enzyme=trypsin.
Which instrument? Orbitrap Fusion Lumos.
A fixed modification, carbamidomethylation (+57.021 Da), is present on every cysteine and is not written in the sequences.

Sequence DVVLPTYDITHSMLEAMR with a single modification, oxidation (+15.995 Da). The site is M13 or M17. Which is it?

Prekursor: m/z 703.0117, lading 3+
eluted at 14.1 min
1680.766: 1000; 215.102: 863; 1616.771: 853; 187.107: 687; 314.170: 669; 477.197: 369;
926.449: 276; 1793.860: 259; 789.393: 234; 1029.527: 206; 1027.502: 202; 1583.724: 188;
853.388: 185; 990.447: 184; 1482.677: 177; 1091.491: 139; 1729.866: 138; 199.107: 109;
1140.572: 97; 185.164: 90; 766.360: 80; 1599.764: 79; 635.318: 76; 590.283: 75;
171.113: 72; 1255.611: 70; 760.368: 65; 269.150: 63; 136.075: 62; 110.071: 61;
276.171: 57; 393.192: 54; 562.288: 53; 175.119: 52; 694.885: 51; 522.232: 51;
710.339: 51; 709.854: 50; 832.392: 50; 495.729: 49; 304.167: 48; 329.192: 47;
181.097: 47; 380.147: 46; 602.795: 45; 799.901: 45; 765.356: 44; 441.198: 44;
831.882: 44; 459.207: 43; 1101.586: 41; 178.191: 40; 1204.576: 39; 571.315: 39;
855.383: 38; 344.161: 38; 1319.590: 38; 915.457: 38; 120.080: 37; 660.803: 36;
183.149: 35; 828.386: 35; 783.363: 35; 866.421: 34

site: M17 | peptide: DVVLPTYDITHSMLEAM(+15.99)R. The site that agrees with y3 at 393.192, y4 at 522.232 and y5 at 635.318 is M17 and not M13.

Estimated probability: 99%
Peak identities: immonium H at 110.071 | immonium Y at 136.075 | int PT-CO at 171.113 | y1 at 175.119 | int PT-H2O at 181.097 | a2 at 187.107 | int PT at 199.107 | b2 at 215.102 | b3 at 314.170 | y3-CH4SO at 329.192 | int TYD at 380.147 | y3 at 393.192 | int PTYD at 477.197 | y8^2 at 495.729 | y4 at 522.232 | int PTYDI at 590.283 | y10^2 at 602.795 | y5 at 635.318 | y6 at 766.360 | y13-H2O^2 at 783.363 | y7-CH4SO at 789.393 | y14-H2O^2 at 831.882 | y7 at 853.388 | y8-CH4SO at 926.449 | y8 at 990.447 | y9-CH4SO at 1027.502 | y9 at 1091.491 | y10 at 1204.576 | y11-CH4SO at 1255.611 | y11 at 1319.590 | y12 at 1482.677 | y13 at 1583.724 | y14-CH4SO at 1616.771 | y14 at 1680.766 | y15-CH4SO at 1729.866 | y15 at 1793.860